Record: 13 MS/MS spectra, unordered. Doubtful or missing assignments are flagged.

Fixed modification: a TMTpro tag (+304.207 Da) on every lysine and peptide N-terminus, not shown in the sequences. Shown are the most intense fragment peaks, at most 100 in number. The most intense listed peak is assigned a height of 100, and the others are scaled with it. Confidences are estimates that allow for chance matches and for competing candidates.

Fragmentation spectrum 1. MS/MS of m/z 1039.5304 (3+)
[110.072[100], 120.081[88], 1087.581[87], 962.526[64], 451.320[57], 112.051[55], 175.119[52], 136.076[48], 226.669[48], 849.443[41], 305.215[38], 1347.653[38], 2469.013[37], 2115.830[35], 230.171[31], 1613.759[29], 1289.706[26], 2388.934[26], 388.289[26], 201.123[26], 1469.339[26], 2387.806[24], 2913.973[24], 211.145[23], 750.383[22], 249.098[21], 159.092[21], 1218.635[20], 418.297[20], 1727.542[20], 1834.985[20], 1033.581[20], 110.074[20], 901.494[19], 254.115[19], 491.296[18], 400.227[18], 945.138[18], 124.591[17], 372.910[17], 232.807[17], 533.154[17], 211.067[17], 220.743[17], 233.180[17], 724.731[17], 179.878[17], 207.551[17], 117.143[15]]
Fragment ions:
ion	m/z
y1	175.119
y10	1087.581
y11	1218.635
y12	1347.653
y14	1613.759
b1	491.296
b4	750.383
b5	849.443
b6	962.526
b9	1289.706
imm(H)	110.072
imm(W)	159.092
cleaved tag	305.215
Rank 1: WGDSVLLVDLTHEEMPQSIVEATSR (strong, 90%)

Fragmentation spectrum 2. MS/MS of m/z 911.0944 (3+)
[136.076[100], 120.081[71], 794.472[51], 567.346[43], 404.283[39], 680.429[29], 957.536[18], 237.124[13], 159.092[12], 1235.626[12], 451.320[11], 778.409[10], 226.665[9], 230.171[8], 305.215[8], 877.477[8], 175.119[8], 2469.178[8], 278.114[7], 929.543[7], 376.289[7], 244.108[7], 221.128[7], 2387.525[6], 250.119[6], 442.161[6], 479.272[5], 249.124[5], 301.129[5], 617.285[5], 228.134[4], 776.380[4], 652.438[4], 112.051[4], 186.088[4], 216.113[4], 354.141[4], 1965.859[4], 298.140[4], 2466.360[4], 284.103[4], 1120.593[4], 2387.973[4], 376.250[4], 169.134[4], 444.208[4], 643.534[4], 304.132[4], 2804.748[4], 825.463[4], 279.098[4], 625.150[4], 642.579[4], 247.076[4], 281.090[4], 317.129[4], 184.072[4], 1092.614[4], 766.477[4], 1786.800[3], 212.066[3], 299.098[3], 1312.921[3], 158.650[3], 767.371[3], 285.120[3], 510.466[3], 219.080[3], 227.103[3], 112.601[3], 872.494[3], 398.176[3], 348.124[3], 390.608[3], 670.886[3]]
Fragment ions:
ion	m/z
y2	237.124
b1	404.283
b2	567.346
b3	680.429
b4	794.472
b5	957.536
b6	1120.593
b7	1235.626
a1	376.289
a3	652.438
a4	766.477
a5	929.543
int NA	186.088
int GW-28	216.113
int DM-28	219.080
int TF-28	221.128
int IN	228.134
int GW	244.108
int DM	247.076
int TF	249.124
int NY-28	250.119
int NY	278.114
int YD	279.098
int WN	301.129
int MNA	317.129
int YYD	442.161
imm(F)	120.081
imm(Y)	136.076
imm(W)	159.092
cleaved tag	305.215
Rank 1: VYINYYDMNAANVGWNNSTFA (strong, 90%)

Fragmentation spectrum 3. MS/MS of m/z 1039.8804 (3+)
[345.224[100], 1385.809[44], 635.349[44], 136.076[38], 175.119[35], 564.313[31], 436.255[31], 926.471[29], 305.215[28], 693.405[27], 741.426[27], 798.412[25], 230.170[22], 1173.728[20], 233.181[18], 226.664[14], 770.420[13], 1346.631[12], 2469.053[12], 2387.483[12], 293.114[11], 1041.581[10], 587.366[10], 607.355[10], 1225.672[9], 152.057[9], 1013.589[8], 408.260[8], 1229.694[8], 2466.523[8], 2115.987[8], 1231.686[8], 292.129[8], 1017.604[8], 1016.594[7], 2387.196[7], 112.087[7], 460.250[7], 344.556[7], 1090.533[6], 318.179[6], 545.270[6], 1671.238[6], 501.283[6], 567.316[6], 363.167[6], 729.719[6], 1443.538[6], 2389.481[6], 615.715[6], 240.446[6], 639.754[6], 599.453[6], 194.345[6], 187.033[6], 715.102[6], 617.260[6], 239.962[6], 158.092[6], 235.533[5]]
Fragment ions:
ion	m/z
y1	175.119
y3	345.224
y4	460.250
y7	741.426
y8	1173.728
y8^2	587.366
y10	1385.809
y10^2	693.405
b1	436.255
b2	564.313
b3	635.349
b4	798.412
b5	926.471
b8	1346.631
y1-17	158.092
a1	408.260
a3	607.355
a4	770.420
int YQ	292.129
int YE	293.114
int QAY	363.167
int PLADGI	567.316
imm(R-17)	112.087
imm(Y)	136.076
cleaved tag	305.215
Rank 1: MQAYQYEQISADPDKPLADGIR (very strong, 99%)

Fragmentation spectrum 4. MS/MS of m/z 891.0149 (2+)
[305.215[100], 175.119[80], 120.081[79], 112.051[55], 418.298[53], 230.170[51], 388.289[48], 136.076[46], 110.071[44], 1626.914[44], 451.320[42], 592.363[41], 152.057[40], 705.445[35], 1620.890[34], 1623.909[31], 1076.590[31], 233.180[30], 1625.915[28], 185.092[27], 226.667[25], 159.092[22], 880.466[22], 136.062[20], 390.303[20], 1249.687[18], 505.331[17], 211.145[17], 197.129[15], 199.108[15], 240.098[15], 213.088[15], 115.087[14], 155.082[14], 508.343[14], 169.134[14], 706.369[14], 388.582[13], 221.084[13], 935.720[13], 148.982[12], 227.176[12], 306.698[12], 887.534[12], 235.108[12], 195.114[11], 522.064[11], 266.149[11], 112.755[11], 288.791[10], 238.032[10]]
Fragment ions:
ion	m/z
y1	175.119
y8	880.466
y10	1076.590
b1	418.298
b2	505.331
b3	592.363
b4	705.445
a1	390.303
imm(F)	120.081
cleaved tag	305.215
Rank 1: LSSLPVGPSFLGFR (strong, 90%)

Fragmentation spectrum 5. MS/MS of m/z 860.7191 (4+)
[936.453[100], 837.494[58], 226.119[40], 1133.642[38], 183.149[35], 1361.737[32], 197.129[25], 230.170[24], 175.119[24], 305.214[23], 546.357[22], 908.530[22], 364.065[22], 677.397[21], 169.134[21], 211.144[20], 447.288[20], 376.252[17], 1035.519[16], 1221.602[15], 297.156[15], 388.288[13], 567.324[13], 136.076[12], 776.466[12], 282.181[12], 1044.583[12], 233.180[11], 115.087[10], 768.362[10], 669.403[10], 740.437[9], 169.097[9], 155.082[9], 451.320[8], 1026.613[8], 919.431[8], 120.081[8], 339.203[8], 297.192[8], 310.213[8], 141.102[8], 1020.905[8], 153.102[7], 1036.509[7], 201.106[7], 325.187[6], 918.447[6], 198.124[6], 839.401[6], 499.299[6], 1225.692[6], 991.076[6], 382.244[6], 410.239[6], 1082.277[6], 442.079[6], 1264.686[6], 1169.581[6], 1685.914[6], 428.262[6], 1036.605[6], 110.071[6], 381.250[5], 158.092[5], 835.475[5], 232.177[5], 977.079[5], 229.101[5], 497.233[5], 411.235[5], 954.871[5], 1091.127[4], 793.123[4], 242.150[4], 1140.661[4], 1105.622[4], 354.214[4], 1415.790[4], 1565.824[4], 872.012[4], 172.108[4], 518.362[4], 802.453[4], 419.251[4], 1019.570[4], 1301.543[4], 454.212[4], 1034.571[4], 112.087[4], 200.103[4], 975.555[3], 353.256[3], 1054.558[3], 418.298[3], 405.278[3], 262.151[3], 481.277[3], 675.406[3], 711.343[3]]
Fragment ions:
ion	m/z
y1	175.119
y2	262.151
y7	711.343
y8	768.362
y9	839.401
y10	936.453
y11	1035.519
y12	1221.602
b1	376.252
b2	447.288
b3	546.357
b4	677.397
b5	776.466
b7	1054.558
b8	1169.581
b13^3	802.453
b14^3	835.475
y1-17	158.092
y10-18	918.447
y10-17	919.431
a3	518.362
int PAG	226.119
int VPAG	325.187
imm(R-17)	112.087
imm(F)	120.081
imm(Y)	136.076
cleaved tag	305.214
Rank 1: AAVMVYDDANKKWVPAGGSTGFSR (very strong, 99%)

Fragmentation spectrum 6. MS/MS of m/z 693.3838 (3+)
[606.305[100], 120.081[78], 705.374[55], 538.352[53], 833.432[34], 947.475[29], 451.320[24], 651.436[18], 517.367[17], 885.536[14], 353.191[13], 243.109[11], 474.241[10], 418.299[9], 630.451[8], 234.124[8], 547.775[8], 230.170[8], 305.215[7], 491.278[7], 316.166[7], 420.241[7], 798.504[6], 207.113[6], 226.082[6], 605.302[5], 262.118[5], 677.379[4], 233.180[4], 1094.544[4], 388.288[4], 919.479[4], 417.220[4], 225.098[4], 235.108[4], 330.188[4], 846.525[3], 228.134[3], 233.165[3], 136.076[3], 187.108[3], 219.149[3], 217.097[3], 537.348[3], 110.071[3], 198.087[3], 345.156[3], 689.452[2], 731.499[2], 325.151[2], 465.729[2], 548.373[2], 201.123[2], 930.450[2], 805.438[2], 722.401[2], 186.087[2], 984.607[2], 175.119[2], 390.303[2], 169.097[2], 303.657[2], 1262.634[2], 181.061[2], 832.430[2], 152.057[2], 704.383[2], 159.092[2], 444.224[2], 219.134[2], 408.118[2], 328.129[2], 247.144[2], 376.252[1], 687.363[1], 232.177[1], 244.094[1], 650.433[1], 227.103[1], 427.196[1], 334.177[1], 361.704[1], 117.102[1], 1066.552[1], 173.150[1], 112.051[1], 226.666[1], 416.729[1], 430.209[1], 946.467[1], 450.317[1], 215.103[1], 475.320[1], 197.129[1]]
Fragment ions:
ion	m/z
y1	451.320
y2	538.352
y3	651.436
y4	798.504
y5	885.536
y6	984.607
b1	420.241
b2	491.278
b3	606.305
b4	705.374
b5	833.432
b6	947.475
b7	1094.544
b4-18	687.363
b6-17	930.450
b9-18	1262.634
a4	677.379
a5	805.438
a6	919.479
a7	1066.552
int VS-18	169.097
int VS	187.108
int IS	201.123
int SF-28	207.113
int DV	215.103
int SF-18	217.097
int FV-28	219.149
int VQ	228.134
int NF-28	234.124
int SF	235.108
int QN	243.109
int FV	247.144
int NF	262.118
int FVS-18	316.166
int FVS	334.177
imm(F)	120.081
cleaved tag	305.215
Rank 1: DADVQNFVSFISK (very strong, 99%)

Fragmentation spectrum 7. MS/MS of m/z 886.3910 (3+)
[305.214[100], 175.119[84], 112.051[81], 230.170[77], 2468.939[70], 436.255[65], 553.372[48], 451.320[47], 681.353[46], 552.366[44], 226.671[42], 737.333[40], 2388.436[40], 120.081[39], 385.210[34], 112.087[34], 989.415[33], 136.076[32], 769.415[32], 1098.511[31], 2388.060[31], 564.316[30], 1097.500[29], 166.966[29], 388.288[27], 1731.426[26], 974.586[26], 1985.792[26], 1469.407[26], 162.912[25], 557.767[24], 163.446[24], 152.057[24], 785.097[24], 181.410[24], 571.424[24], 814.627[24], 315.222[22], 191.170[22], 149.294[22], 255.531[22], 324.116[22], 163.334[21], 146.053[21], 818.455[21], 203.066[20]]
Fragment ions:
ion	m/z
y1	175.119
y5	769.415
y5^2	385.210
y8^2	557.767
y11^2	737.333
b3	681.353
y8-17	1097.500
imm(R-17)	112.087
imm(F)	120.081
imm(Y)	136.076
cleaved tag	305.214
y8-17+i	1098.511
Rank 1: FNDSEGDDTEETEDYRQFR (strong, 90%)

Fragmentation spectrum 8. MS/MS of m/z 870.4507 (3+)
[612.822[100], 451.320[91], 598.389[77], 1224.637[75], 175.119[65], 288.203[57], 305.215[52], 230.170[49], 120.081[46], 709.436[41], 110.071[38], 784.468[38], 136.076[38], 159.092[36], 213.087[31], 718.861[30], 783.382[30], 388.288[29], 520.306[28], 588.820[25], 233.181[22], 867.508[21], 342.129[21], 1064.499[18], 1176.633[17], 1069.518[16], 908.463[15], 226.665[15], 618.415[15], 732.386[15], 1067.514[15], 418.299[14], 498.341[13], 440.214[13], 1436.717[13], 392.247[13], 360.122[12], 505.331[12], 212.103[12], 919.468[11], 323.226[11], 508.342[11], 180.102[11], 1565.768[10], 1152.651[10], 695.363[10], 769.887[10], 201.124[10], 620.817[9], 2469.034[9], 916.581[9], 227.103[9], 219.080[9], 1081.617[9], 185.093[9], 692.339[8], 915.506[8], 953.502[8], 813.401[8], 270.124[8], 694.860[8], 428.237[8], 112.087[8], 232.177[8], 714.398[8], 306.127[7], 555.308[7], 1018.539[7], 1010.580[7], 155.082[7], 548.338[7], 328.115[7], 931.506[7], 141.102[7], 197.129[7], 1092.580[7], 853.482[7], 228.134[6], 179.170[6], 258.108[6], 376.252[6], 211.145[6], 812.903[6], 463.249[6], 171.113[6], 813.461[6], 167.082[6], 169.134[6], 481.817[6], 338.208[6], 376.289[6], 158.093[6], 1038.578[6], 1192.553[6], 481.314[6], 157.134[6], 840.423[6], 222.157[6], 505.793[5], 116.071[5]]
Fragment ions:
ion	m/z
y1	451.320
y2	598.389
y3	784.468
y4	931.506
b5^2	463.249
b6	1038.578
b7^2	555.308
b8	1224.637
b8^2	612.822
b10	1436.717
b10^2	718.861
b11	1565.768
b11^2	783.382
y4-64	867.508
b5-17	908.463
b7-17	1092.580
a6	1010.580
int DPD	328.115
int PDE	342.129
imm(R-17)	112.087
imm(F)	120.081
imm(W)	159.092
cleaved tag	305.215
Rank 1: MREFGIADPDEIM(+15.99)WFK (very strong, 99%)

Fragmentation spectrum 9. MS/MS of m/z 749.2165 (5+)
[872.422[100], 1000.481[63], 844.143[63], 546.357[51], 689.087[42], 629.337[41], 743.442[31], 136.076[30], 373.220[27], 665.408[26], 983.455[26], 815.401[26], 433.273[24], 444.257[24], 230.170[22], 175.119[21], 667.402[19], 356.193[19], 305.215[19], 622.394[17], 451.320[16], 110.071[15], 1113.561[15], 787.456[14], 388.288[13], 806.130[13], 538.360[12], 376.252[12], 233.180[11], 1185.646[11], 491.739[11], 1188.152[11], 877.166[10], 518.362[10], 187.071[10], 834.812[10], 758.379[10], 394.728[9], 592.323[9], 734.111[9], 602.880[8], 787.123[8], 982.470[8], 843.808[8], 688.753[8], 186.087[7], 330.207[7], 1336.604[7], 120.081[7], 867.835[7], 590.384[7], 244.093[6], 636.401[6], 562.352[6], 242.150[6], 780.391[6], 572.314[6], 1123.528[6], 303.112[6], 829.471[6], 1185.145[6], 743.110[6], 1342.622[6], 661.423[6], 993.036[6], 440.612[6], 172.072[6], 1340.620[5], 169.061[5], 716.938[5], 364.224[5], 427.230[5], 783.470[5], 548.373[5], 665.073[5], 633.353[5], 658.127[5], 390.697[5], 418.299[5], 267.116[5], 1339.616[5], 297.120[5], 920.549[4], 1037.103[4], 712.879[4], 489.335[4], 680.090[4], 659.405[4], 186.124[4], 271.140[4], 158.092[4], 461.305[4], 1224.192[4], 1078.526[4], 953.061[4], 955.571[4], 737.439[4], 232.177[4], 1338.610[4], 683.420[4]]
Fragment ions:
ion	m/z
y1	175.119
y3	373.220
y4	444.257
y5	572.314
y6	629.337
y7	758.379
y8	815.401
y9	872.422
y10	1000.481
y11	1113.561
b1	376.252
b2	433.273
b3	546.357
b5^2	538.360
b6^2	602.880
b7^2	667.402
b8^2	716.938
b9^3	622.394
b10^3	665.408
b11^3	689.087
b12^3	743.442
b13^3	787.123
b14^3	806.130
b15^3	844.143
b16^3	877.166
y1-17	158.092
y3-17	356.193
y4-17	427.230
y10-18	982.470
y10-17	983.455
y10-18^2	491.739
a3	518.362
int GE-18	169.061
int GN	172.072
int QG	186.087
int GE	187.071
int LQ	242.150
int GGE	244.093
int GNV	271.140
int MGN	303.112
int KE	562.352
int PKE	659.405
int EVK	661.423
imm(Y)	136.076
cleaved tag	305.215
b13^3+i	787.456
Rank 1: AGIPKEEVKEAYMGNVLQGGEGQAPTR (very strong, 99%)

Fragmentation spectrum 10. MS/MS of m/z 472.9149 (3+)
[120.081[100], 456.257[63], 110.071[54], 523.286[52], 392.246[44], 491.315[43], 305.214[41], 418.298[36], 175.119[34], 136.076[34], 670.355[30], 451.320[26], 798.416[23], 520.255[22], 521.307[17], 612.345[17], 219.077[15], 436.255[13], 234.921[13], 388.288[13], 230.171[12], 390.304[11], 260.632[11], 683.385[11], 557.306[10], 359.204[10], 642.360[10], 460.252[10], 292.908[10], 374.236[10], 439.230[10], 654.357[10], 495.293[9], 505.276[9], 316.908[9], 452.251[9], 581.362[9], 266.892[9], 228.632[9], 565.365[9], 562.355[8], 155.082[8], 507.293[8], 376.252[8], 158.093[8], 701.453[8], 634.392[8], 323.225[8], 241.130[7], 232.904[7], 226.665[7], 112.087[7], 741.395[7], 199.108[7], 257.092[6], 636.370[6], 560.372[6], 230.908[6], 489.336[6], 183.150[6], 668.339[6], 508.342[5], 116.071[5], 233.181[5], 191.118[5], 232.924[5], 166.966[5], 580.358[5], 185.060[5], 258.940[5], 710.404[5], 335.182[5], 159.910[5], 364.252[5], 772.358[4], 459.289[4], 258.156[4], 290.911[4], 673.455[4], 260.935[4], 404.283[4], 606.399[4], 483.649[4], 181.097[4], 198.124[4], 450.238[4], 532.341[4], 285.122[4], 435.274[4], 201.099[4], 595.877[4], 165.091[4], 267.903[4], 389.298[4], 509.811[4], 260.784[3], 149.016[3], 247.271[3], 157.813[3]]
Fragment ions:
ion	m/z
y1	175.119
y4	520.255
y4^2	260.632
b1	392.246
b2	523.286
b3	670.355
b4	741.395
b5	798.416
y1-17	158.093
y2-64	258.156
y3-64	359.204
y4-64	456.257
y4-64^2	228.632
y6-64	612.345
y7-64	683.385
b2-18	505.276
a1	364.252
a2	495.293
a3	642.360
imm(R-17)	112.087
imm(F)	120.081
cleaved tag	305.214
Rank 1: SMFAGVPTM(+15.99)R (very strong, 99%)

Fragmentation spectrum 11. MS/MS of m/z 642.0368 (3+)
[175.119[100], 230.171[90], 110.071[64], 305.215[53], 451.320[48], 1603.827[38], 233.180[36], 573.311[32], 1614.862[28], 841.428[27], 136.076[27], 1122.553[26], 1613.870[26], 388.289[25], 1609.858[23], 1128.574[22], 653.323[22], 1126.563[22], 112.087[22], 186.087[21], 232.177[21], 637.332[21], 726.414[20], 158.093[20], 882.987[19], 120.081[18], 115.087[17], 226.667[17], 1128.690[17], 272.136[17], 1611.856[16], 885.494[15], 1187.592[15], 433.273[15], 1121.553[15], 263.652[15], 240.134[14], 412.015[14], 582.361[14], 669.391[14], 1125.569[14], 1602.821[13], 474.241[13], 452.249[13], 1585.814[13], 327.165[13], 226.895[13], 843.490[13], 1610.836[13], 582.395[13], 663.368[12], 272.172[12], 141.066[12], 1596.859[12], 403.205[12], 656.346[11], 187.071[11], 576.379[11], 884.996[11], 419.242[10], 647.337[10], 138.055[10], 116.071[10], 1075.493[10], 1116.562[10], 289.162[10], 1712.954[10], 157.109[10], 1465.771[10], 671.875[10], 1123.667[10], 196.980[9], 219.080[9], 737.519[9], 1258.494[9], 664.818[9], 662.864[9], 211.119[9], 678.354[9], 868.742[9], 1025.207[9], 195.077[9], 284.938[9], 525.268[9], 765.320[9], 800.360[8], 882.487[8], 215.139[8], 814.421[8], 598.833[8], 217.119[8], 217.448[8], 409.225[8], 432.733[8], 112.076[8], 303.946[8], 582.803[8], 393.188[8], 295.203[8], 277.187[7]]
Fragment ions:
ion	m/z
y1	451.320
y2	582.361
y3	669.391
y4	726.414
y8	1116.562
y9	1187.592
b1	737.519
b8^2	671.875
b8-18^2	662.864
b8-17^2	663.368
cleaved tag	305.215
Rank 1: KASSSEGSMK (strong, 90%)

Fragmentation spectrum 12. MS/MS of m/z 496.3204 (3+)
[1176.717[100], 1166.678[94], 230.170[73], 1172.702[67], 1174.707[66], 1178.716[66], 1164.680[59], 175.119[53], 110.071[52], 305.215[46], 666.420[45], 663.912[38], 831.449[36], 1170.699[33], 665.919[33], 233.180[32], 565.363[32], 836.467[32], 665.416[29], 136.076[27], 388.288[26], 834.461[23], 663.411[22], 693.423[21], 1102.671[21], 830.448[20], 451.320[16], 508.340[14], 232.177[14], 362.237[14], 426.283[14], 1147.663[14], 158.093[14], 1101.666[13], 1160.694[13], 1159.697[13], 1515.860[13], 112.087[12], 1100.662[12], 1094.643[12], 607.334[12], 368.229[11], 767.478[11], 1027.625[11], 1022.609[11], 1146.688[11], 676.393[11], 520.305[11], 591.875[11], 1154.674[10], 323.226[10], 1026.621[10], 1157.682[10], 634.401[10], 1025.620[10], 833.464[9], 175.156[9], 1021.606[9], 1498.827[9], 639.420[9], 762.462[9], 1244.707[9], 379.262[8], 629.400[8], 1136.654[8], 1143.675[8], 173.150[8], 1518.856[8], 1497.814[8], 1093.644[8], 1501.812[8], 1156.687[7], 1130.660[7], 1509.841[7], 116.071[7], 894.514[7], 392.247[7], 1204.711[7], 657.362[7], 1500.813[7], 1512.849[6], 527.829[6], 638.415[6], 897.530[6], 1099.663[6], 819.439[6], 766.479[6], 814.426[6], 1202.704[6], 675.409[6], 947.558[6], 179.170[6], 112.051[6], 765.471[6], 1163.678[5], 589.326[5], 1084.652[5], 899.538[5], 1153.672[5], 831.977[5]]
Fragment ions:
ion	m/z
y1	451.320
y2	508.340
y3	565.363
y5	693.423
b3^2	426.283
y5-17	676.393
cleaved tag	305.215
Rank 1: KGGAGGK (moderate, 80%); or GKGAGGK (very weak, 10%)

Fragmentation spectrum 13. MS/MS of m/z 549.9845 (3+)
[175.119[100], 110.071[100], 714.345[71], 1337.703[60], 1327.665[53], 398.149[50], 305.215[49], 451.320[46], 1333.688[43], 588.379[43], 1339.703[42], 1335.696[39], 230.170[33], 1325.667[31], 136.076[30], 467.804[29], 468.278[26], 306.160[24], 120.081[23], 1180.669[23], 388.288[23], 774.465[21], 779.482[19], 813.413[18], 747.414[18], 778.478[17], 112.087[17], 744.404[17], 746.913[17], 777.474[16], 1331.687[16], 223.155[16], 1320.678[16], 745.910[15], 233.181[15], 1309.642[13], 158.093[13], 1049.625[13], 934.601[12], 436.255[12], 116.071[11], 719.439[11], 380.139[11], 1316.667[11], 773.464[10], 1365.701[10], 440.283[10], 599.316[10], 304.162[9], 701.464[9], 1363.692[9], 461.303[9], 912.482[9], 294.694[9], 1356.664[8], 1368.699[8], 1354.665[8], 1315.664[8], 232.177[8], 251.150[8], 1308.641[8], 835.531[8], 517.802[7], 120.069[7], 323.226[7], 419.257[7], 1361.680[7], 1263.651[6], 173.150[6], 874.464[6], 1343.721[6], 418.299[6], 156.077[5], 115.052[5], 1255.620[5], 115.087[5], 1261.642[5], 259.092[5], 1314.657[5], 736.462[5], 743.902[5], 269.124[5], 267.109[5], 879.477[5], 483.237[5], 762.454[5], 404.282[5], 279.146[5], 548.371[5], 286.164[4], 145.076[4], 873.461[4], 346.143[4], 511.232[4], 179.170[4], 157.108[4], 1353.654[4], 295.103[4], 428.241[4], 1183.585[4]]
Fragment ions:
ion	m/z
y1	175.119
y2	304.162
y3	736.462
y4	835.531
y5	934.601
y5^2	467.804
y6	1049.625
y7	1180.669
b1	468.278
b2	599.316
b3	714.345
b4	813.413
b5	912.482
y1-18	157.108
y1-17	158.093
y3-17	719.439
a1	440.283
int MDV	346.143
imm(R-17)	112.087
imm(Y)	136.076
cleaved tag	305.215
Rank 1: YMDVVKER (very strong, 99%)

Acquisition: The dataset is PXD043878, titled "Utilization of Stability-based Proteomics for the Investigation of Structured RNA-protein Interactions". Organism of origin: Homo sapiens. The digesting enzyme was trypsin. Tandem mass spectra were obtained on Orbitrap Exploris 480 by means of HCD fragmentation.